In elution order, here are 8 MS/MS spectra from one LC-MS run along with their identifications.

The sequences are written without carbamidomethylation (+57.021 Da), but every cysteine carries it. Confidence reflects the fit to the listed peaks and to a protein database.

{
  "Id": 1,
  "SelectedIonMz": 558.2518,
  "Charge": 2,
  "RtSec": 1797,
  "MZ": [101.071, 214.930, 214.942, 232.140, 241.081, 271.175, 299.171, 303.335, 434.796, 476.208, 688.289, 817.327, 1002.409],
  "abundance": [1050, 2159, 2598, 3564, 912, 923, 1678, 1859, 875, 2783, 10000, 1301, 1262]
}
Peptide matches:
#1 LGQEPDEDGR (confidence 99%)
What each peak is: {"232.140": "y2 +GR", "476.208": "y4 +ED", "688.289": "y6 +PD", "817.327": "y7 +E", "1002.409": "y9 +GQ", "299.171": "b3 +LGQ", "271.175": "a3", "101.071": "Imm-Q"}

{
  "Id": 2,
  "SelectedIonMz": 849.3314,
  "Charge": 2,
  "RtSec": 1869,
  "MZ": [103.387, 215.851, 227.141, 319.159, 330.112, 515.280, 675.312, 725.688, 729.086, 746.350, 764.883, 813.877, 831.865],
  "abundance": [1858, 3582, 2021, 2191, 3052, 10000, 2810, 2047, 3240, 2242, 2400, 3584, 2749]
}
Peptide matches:
#1 EAM[Oxidation]DCNTNACPVDGK (confidence 90%)
What each peak is: {"319.159": "y3 +DGK", "515.280": "y5 +PV", "675.312": "y6 +C", "746.350": "y7 +A", "330.112": "b3-H2O"}

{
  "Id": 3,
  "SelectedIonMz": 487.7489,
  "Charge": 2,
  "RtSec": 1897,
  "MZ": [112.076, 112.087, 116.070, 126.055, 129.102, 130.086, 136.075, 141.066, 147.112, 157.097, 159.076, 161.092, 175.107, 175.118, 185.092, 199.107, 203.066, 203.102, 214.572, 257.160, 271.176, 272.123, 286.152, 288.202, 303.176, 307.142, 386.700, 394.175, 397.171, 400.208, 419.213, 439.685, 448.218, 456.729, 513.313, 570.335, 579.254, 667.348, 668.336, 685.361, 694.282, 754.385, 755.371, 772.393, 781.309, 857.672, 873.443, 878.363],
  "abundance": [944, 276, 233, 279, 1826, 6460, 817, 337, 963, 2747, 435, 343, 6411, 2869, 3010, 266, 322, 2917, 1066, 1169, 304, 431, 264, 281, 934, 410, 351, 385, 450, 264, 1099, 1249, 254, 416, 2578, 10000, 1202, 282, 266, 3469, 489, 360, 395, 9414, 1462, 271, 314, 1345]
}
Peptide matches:
#1 TTSDGPLQR (confidence 99%)
What each peak is: {"175.118": "y1 +R", "303.176": "y2 +Q", "513.313": "y4 +PL", "257.160": "y4++", "570.335": "y5 +G", "685.361": "y6 +D", "772.393": "y7 +S", "386.700": "y7++", "873.443": "y8 +T", "203.102": "b2 +TT", "286.152": "y2-NH3", "667.348": "y6-H2O", "668.336": "y6-NH3", "754.385": "y7-H2O", "755.371": "y7-NH3", "185.092": "b2-H2O", "272.123": "b3-H2O", "175.107": "a2", "203.066": "SD internal", "112.087": "Imm-R-NH3"}

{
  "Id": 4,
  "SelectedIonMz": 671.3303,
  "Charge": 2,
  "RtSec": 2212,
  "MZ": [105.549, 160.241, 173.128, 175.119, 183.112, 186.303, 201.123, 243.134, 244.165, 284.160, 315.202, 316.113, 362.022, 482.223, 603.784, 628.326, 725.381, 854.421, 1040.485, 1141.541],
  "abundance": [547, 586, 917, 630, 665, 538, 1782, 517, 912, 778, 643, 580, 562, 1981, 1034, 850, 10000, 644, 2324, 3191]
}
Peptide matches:
#1 VTTGEEPPSEAPK (confidence 99%)
What each peak is: {"244.165": "y2 +PK", "315.202": "y3 +A", "628.326": "y6 +PSE", "725.381": "y7 +P", "854.421": "y8 +E", "1040.485": "y10 +GE", "1141.541": "y11 +T", "201.123": "b2 +VT", "183.112": "b2-H2O", "284.160": "b3-H2O", "173.128": "a2", "316.113": "GEE internal", "482.223": "PPSEA internal"}

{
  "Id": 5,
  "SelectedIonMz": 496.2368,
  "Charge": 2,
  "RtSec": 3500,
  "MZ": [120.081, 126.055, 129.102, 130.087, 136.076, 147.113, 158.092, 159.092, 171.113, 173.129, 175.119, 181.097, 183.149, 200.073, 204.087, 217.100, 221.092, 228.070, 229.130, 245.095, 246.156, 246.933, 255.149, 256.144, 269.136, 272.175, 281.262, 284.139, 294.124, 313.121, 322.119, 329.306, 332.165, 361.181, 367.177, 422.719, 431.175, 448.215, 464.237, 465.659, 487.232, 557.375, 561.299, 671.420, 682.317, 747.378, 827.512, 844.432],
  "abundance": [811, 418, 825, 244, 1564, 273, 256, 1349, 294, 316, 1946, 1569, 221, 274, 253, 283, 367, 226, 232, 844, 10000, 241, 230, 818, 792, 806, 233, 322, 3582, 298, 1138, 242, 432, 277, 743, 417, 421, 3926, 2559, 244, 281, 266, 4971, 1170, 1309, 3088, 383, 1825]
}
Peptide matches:
#1 M[Oxidation]PWISDAR (confidence 99%)
What each peak is: {"175.119": "y1 +R", "246.156": "y2 +A", "361.181": "y3 +D", "448.215": "y4 +S", "561.299": "y5 +I", "747.378": "y6 +W", "844.432": "y7 +P", "422.719": "y7++", "245.095": "b2 +M[Oxidation]P", "431.175": "b3 +W", "158.092": "y1-NH3", "229.130": "y2-NH3", "181.097": "b2-CH4SO", "367.177": "b3-CH4SO", "682.317": "b6-CH4SO", "217.100": "a2", "464.237": "precursor-CH4SO++", "487.232": "precursor-H2O++", "256.144": "PW-CO internal", "284.139": "PW internal", "159.092": "Imm-W"}

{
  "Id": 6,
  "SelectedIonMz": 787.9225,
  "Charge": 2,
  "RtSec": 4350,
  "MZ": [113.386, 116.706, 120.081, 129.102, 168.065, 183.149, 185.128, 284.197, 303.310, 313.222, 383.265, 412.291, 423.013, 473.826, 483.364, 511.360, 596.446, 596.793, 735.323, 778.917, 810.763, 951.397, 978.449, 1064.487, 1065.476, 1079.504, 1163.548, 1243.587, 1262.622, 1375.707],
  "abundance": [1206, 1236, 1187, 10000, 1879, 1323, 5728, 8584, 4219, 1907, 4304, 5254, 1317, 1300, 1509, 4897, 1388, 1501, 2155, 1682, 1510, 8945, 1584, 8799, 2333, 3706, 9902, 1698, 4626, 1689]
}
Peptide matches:
#1 KALVVITDNNSGTDK (confidence 90%)
What each peak is: {"735.323": "y7", "951.397": "y9 +TD", "1064.487": "y10 +I", "1163.548": "y11 +V", "1262.622": "y12 +V", "1375.707": "y13 +L", "313.222": "b3 +KAL", "412.291": "b4 +V", "511.360": "b5 +V", "129.102": "y1-H2O", "483.364": "a5", "778.917": "precursor-H2O++", "185.128": "AL internal", "284.197": "ALV internal", "383.265": "ALVV internal"}

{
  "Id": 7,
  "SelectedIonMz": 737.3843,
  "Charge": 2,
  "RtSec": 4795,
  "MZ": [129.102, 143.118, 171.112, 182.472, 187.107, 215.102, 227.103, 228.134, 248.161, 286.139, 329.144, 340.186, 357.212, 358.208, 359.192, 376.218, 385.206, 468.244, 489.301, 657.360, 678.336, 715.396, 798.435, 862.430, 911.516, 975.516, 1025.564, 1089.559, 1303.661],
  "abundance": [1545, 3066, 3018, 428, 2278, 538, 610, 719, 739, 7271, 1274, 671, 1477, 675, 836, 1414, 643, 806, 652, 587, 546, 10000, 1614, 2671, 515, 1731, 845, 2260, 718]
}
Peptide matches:
#1 AVDVNLM[Oxidation]PEIQTK (confidence 99%)
What each peak is: {"248.161": "y2 +TK", "376.218": "y3 +Q", "489.301": "y4 +I", "715.396": "y6 +PE", "862.430": "y7 +M[Oxidation]", "975.516": "y8 +L", "1089.559": "y9 +N", "1303.661": "y11 +DV", "171.112": "b2 +AV", "286.139": "b3 +D", "385.206": "b4 +V", "129.102": "y1-H2O", "358.208": "y3-H2O", "359.192": "y3-NH3", "798.435": "y7-CH4SO", "911.516": "y8-CH4SO", "1025.564": "y9-CH4SO", "143.118": "a2", "357.212": "a4", "187.107": "VD-CO internal", "215.102": "VD internal", "227.103": "PE internal", "228.134": "NL internal", "329.144": "DVN internal", "340.186": "PEI internal", "468.244": "PEIQ internal"}

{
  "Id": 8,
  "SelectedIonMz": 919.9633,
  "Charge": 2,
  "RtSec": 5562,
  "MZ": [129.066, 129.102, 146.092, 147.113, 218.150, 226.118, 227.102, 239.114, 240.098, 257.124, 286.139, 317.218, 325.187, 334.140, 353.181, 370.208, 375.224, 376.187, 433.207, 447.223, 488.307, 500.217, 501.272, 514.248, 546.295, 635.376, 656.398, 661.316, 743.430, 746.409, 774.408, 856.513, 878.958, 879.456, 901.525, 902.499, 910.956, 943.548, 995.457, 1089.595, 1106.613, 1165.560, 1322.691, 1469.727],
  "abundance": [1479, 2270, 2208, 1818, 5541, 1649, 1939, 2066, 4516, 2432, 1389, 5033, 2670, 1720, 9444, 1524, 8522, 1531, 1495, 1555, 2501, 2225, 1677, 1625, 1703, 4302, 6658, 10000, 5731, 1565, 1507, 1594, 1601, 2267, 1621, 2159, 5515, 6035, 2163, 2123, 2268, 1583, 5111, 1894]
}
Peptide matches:
#1 QQLM[Oxidation]TDYSLSPEIVAK (confidence 99%)
What each peak is: {"147.113": "y1 +K", "218.150": "y2 +A", "317.218": "y3 +V", "656.398": "y6 +PEI", "743.430": "y7 +S", "856.513": "y8 +L", "943.548": "y9 +S", "1106.613": "y10 +Y", "1322.691": "y12 +TD", "1469.727": "y13 +M[Oxidation]", "257.124": "b2 +QQ", "370.208": "b3 +L", "129.102": "y1-H2O", "239.114": "b2-H2O", "240.098": "b2-NH3", "353.181": "b3-NH3", "500.217": "b4-NH3", "910.956": "precursor-H2O++", "227.102": "PE internal"}

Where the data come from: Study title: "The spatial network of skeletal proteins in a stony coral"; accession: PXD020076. The material is from Stylophora pistillata. Proteins were digested with trypsin. Instrument used: Q Exactive HF.